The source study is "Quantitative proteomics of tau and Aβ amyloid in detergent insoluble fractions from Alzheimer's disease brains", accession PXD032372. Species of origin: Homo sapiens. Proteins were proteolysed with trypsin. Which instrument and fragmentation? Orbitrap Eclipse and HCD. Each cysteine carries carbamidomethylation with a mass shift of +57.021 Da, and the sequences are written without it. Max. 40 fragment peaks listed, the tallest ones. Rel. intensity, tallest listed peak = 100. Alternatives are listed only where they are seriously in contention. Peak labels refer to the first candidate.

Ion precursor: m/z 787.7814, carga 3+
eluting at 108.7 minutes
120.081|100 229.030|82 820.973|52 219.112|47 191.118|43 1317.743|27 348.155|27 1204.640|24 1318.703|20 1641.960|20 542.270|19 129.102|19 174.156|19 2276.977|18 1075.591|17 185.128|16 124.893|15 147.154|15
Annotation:
120.081: immonium F
129.102: y(1)-H2O
191.118: a(2)
219.112: b(2)
348.155: b(3)
820.973: y(15)²⁺
1075.591: y(10)
1204.640: y(11)
Putative IDs:
* FAEFLLPLLIEKVDSEVLSAK: probable
Modified residues: none; Formula: C112H181N23O32; Precursor error: -0.8 ppm; Explained intensity: 57%; Backbone bonds with an ion: 5 of 20; Residues whose order the peaks leave open: F1-A2, F4-L6, P7-I10, K12-K21